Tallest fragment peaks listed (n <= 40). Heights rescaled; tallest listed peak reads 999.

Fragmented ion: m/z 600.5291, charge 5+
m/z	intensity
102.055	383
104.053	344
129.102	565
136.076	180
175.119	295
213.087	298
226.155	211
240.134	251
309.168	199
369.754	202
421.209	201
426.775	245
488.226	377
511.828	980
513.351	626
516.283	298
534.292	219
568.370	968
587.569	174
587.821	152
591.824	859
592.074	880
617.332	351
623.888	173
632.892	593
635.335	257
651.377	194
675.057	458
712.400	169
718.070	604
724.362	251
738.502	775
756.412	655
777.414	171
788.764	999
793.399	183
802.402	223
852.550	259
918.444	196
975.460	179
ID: EKYITPDEAERLSAMELGLNPKPLKR
Estimated probability: 99%
Other possibilities: none in contention
Calculated mass: 2997.5957 Da | Matched intensity: 75% | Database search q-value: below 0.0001 | Source protein: Glycosyl transferase family 51 (Amuc_2122, B2UPQ3) | Location: 261-286
Peak identities:
ion	m/z
y1+ +R	175.119
y4+ +PLK	513.351
y6+ +PK	738.502
y6++	369.754
y7+ +N	852.550
y7++	426.775
y9++ +GL	511.828
y10++ +L	568.370
y11++ +E	632.892
y17+++	651.377
y18+++ +A	675.057
y19+++ +E	718.070
y20+++ +D	756.412
y21+++ +P	788.764
b3+ +EKY	421.209
b4+ +I	534.292
b5+ +T	635.335
b14++	802.402
y11-H2O++	623.888
b2-H2O+	240.134
b4-H2O+	516.283
b5-H2O+	617.332
b5-H2O++	309.168
b14-H2O++	793.399
a1+	102.055
int(PD)	213.087
int(PK)	226.155
imm. M	104.053
imm. Y	136.076

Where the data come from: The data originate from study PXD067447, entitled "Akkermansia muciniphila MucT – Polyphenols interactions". Sample origin: Akkermansia muciniphila ATCC BAA-835. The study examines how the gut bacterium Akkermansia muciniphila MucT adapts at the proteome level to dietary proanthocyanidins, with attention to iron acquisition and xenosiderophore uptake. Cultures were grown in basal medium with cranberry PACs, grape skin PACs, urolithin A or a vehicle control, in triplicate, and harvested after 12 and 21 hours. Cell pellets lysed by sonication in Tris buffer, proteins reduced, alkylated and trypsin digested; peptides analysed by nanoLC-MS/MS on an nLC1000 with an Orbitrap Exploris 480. Sample conditions: strain: MucT (ATCC BAA-835); material: cells; medium: basal medium; treatment: vehicle control; time: 21 h. The protein sample was treated with trypsin for digestion. Run on Orbitrap Exploris 480, fragmented with HCD.